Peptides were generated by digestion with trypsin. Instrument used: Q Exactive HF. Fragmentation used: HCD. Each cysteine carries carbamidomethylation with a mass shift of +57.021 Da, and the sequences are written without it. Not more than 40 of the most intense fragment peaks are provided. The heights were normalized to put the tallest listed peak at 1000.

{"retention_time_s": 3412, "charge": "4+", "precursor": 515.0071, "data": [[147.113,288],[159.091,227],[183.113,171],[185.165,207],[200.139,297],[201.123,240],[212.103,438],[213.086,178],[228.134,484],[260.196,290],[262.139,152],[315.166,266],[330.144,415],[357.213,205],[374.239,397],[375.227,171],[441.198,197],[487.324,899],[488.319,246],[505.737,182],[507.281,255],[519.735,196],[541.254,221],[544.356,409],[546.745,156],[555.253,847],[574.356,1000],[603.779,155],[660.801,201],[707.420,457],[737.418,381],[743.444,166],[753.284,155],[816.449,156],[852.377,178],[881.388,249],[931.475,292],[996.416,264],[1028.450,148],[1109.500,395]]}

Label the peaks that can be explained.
{"y1": 147.113, "y2": 260.196, "y3": 374.239, "y4": 487.324, "y5": 574.356, "y6": 737.418, "b3": 357.213, "b7": 852.377, "b8(2+)": 519.735, "b9": 1109.500, "b9(2+)": 555.253, "b10(2+)": 603.779, "b11(2+)": 660.801, "b9-NH3(2+)": 546.745, "a2": 201.123, "int(LN-CO)": 200.139, "int(PN)": 212.103, "int(LN)": 228.134, "int(SLN)": 315.166, "immonium W": 159.091}

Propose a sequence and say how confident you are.
LDKDNHEWAPNYSLNIK, confident

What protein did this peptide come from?
Putative lipoprotein (PBR_0861, D8E0N4), residues 121 to 137.

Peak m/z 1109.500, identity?
The peak at m/z 1109.500 comes from b9, that is, the first 9 residues (LDKDNHEWA), charge 1+.

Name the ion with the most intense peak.
That's y5 at m/z 574.356, in other words the last 5 residues (SLNIK), charge 1+.

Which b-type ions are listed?
b3, b7, b8, b9, b10 and b11.